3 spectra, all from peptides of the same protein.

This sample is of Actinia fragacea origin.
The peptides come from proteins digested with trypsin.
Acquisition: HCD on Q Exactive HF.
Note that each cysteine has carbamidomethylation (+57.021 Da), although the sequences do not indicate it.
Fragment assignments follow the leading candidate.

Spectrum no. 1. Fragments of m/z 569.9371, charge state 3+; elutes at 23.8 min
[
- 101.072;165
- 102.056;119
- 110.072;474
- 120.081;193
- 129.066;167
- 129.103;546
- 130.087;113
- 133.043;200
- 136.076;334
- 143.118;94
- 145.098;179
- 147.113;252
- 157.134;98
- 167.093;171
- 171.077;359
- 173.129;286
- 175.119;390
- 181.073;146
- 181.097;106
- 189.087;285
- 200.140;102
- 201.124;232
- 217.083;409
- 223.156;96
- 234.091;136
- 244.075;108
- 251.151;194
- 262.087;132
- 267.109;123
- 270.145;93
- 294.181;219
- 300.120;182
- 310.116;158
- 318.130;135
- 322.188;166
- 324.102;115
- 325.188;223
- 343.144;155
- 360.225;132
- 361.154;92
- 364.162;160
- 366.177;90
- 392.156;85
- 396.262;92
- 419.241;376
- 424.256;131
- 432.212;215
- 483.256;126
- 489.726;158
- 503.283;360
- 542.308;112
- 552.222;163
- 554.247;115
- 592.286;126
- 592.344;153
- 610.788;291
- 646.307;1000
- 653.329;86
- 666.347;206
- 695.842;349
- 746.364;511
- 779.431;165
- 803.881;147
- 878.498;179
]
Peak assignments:
| m/z | ion |
|---|---|
| 175.119 | y1 |
| 592.286 | y5 |
| 432.212 | y7^2 |
| 489.726 | y8^2 |
| 554.247 | y9^2 |
| 610.788 | y10^2 |
| 646.307 | y11^2 |
| 695.842 | y12^2 |
| 746.364 | y13^2 |
| 803.881 | y14^2 |
| 217.083 | b2 |
| 318.130 | b3 |
| 300.120 | b3-H2O |
| 189.087 | a2 |
| 102.056 | imm(E) |
| 133.043 | imm(C(cam)) |
Top hit: TDTVALEDRN[Deamidated]CGVTR
Reliability: confident

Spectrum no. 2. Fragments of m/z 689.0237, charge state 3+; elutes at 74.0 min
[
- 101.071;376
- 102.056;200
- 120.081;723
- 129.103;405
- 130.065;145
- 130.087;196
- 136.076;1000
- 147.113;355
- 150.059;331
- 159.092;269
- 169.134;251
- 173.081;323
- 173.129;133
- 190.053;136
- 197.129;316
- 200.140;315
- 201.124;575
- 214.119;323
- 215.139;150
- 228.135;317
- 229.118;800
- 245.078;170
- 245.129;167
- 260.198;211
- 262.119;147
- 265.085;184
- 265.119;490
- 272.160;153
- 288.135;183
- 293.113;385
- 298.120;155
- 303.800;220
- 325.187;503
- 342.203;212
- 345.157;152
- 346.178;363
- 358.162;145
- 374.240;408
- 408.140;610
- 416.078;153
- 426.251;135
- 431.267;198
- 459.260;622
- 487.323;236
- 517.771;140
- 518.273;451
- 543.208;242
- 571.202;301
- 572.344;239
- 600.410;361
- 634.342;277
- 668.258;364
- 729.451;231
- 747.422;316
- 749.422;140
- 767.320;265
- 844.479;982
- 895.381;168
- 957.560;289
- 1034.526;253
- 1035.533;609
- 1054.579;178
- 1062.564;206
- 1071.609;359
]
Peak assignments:
| m/z | ion |
|---|---|
| 147.113 | y1 |
| 260.198 | y2 |
| 374.240 | y3 |
| 487.323 | y4 |
| 600.410 | y5 |
| 729.451 | y6 |
| 844.479 | y7 |
| 957.560 | y8 |
| 1071.609 | y9 |
| 293.113 | b2 |
| 408.140 | b3 |
| 571.202 | b4 |
| 668.258 | b5 |
| 767.320 | b6 |
| 895.381 | b7 |
| 129.103 | y1-H2O |
| 130.087 | y1-NH3 |
| 1054.579 | y9-NH3 |
| 265.119 | a2 |
| 543.208 | a4 |
| 325.187 | internal PVQ |
| 358.162 | internal LN[Deamidated]E |
| 101.071 | imm(Q) |
| 102.056 | imm(E) |
| 136.076 | imm(Y) |
Top hit: YEDYPVQVNLN[Deamidated]ELLNIK
Reliability: confident

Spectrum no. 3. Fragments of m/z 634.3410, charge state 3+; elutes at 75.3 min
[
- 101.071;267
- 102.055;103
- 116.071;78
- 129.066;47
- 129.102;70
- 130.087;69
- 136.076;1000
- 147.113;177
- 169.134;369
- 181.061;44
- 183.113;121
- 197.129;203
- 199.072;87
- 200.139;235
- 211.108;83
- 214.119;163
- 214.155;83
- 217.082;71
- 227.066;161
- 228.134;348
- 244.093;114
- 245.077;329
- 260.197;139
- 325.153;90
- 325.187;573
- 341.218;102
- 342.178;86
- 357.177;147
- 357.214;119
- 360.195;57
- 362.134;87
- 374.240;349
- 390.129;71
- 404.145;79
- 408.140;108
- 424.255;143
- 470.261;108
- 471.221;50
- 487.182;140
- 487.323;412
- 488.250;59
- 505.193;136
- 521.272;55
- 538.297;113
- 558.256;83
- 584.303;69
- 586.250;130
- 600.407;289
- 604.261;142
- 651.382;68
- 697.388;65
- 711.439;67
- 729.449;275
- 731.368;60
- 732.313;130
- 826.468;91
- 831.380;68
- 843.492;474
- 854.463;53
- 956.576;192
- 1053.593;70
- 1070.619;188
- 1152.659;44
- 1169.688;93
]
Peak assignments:
| m/z | ion |
|---|---|
| 147.113 | y1 |
| 260.197 | y2 |
| 374.240 | y3 |
| 487.323 | y4 |
| 600.407 | y5 |
| 729.449 | y6 |
| 843.492 | y7 |
| 956.576 | y8 |
| 1070.619 | y9 |
| 1169.688 | y10 |
| 245.077 | b2 |
| 408.140 | b3 |
| 505.193 | b4 |
| 604.261 | b5 |
| 732.313 | b6 |
| 831.380 | b7 |
| 129.102 | y1-H2O |
| 130.087 | y1-NH3 |
| 357.214 | y3-NH3 |
| 711.439 | y6-H2O |
| 826.468 | y7-NH3 |
| 1053.593 | y9-NH3 |
| 1152.659 | y10-NH3 |
| 227.066 | b2-H2O |
| 390.129 | b3-H2O |
| 487.182 | b4-H2O |
| 586.250 | b5-H2O |
| 102.055 | a1 |
| 217.082 | a2 |
| 169.134 | internal PV-CO |
| 197.129 | internal PV |
| 200.139 | internal VQ-CO |
| 214.119 | internal VN |
| 228.134 | internal VQ |
| 244.093 | internal NE |
| 325.187 | internal PVQ |
| 341.218 | internal LLN |
| 342.178 | internal QVN |
| 357.177 | internal LNE |
| 424.255 | internal PVQV |
| 470.261 | internal LNEL |
| 471.221 | internal NLNE |
| 488.250 | internal YPVQ |
| 538.297 | internal PVQVN |
| 651.382 | internal PVQVNL |
| 101.071 | imm(Q) |
| 136.076 | imm(Y) |
Top hit: EDYPVQVNLNELLNIK
Reliability: confident

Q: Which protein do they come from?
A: ZP domain-containing protein-like (LOC116286477, A0A6P8H8V9, Actinia tenebrosa).

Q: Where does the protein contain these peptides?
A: TDTVALEDRNCGVTR (72-86), YEDYPVQVNLNELLNIK (189-205), EDYPVQVNLNELLNIK (190-205).

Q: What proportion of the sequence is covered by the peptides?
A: The coverage comes to 32 of 392 residues, or 8%.